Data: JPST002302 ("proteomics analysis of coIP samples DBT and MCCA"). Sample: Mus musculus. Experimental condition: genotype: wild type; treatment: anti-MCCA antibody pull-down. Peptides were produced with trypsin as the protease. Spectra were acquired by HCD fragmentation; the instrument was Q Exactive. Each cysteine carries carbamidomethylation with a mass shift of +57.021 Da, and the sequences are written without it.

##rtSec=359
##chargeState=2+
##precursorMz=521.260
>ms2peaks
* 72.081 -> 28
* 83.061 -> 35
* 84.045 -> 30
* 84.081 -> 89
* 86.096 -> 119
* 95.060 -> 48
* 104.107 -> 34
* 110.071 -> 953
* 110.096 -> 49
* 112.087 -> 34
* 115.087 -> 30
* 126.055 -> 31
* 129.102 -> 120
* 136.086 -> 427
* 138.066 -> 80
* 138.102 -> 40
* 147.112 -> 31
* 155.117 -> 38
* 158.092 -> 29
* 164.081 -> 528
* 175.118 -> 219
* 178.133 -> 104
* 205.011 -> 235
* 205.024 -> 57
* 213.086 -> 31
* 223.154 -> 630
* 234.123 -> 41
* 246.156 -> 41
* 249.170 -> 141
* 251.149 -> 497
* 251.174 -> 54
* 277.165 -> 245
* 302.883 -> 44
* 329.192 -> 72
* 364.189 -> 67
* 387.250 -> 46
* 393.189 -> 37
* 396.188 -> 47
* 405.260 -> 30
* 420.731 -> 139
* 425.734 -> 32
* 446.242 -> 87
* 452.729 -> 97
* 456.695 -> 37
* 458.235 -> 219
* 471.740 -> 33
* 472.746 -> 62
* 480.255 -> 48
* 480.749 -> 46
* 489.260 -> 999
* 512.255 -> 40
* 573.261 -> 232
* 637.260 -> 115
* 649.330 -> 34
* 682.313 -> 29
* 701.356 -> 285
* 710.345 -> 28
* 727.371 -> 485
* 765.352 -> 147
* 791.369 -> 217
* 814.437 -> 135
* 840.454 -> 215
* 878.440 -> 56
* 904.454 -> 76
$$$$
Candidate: unknown